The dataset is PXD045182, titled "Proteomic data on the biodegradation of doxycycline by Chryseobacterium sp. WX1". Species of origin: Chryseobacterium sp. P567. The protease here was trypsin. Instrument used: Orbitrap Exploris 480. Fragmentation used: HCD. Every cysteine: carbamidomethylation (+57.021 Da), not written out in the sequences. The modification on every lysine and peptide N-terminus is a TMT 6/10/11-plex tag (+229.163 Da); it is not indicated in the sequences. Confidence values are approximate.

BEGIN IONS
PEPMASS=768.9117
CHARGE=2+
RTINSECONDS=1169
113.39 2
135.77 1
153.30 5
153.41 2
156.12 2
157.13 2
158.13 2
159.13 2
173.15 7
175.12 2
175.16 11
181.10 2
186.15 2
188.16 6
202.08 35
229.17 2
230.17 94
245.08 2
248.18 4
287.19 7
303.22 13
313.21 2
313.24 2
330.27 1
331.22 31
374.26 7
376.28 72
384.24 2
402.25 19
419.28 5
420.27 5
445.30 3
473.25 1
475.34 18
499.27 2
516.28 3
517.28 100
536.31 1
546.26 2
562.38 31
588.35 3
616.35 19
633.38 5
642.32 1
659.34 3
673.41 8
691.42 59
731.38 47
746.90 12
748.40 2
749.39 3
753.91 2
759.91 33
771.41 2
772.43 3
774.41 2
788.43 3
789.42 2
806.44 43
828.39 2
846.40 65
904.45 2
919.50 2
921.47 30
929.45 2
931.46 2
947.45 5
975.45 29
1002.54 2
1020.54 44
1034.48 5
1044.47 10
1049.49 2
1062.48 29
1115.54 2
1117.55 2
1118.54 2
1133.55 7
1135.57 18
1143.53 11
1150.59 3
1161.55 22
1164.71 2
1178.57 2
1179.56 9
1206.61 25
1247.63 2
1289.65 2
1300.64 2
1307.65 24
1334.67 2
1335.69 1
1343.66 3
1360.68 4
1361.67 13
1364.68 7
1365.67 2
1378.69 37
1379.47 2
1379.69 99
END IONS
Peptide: TADVDDESVK
P(correct): 99%
Runners-up: none
Molecular formula: C59[13C]8H111N13[15N]2O25
Error: +0.3 ppm
Bonds covered: 9 of 9
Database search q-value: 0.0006
Measured neutral mass: 1535.809 Da
Order not fixed by the main ion series: none
Matched peaks: 517.28 = b3, 230.17 = whole tag, 376.28 = y1, 846.40 = b6, 691.42 = y4, 731.38 = b5, 1020.54 = y7, 806.44 = y5, 759.91 = precursor-H2O^2+, 331.22 = b1, 562.38 = y3, 921.47 = y6, 975.45 = b7, 1062.48 = b8, 1206.61 = y9, 1161.55 = b9, 402.25 = b2, 616.35 = b4, 475.34 = y2, 1135.57 = y8, 303.22 = a1, 1143.53 = b9-H2O, 1044.47 = b8-H2O, 673.41 = y4-H2O, 1133.55 = a9, 374.26 = a2, 1034.48 = a8, 947.45 = a7, 588.35 = a4, 788.43 = y5-H2O, 499.27 = b3-H2O, 384.24 = b2-H2O, 828.39 = b6-H2O, 904.45 = y6-NH3, 1117.55 = y8-H2O, 789.42 = y5-NH3, 245.08 = internal DE, 1118.54 = y8-NH3